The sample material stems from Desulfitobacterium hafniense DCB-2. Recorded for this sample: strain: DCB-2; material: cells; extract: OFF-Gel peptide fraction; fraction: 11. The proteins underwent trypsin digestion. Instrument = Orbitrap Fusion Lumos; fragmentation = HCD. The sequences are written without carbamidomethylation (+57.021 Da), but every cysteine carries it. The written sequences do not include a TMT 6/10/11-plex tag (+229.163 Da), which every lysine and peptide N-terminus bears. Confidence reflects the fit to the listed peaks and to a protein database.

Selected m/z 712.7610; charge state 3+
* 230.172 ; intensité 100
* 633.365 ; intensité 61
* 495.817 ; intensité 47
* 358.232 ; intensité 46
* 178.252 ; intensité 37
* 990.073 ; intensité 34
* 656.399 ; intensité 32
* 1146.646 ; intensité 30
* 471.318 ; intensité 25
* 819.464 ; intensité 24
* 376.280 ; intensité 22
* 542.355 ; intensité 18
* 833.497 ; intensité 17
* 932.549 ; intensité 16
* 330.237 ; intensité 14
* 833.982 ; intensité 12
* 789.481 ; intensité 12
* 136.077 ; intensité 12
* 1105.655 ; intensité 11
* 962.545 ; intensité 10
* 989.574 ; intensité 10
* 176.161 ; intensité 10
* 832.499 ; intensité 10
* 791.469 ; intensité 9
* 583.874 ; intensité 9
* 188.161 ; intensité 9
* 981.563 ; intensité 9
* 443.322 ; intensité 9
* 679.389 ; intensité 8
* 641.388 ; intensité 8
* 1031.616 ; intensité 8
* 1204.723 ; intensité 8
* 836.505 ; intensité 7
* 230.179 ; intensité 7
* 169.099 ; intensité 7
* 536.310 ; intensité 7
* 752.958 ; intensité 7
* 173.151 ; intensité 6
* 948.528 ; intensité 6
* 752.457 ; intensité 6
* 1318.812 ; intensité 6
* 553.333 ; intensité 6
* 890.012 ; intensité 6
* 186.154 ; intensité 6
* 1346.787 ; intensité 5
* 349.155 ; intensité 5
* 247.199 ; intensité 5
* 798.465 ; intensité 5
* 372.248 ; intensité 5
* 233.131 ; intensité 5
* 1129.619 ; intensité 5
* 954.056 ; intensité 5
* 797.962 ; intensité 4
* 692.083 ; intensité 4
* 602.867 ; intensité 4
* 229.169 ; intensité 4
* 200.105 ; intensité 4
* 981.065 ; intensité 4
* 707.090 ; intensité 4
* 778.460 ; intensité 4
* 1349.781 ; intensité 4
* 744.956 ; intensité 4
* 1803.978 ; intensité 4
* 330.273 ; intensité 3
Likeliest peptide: QIANYLVDKPCK
Reliability: 99%
Alternative assignments: none in contention
Precursor error: +10.8 ppm
Intensity explained: 64%
Backbone bonds with an ion: 11 of 11
Organism: Desulfitobacterium hafniense
Neutral mass: 2135.261 Da
Peak annotations:
- Imm-Y, 136.077
- tag ion, 230.172
- a1, 330.237
- internal ANY, 349.155
- b1, 358.232
- y1, 376.280
- a2, 443.322
- b2, 471.318
- y4^2, 495.817
- y2, 536.310
- b3, 542.355
- y5^2, 553.333
- y6^2, 602.867
- y3, 633.365
- b4, 656.399
- precursor-NH3^3, 707.090
- b9^2, 752.457
- b9^2+i, 752.958
- a5, 791.469
- y9^2, 797.962
- y9^2+i, 798.465
- b5, 819.464
- b6, 932.549
- b7, 1031.616
- y5, 1105.655
- b8-NH3, 1129.619
- b8, 1146.646
- y6, 1204.723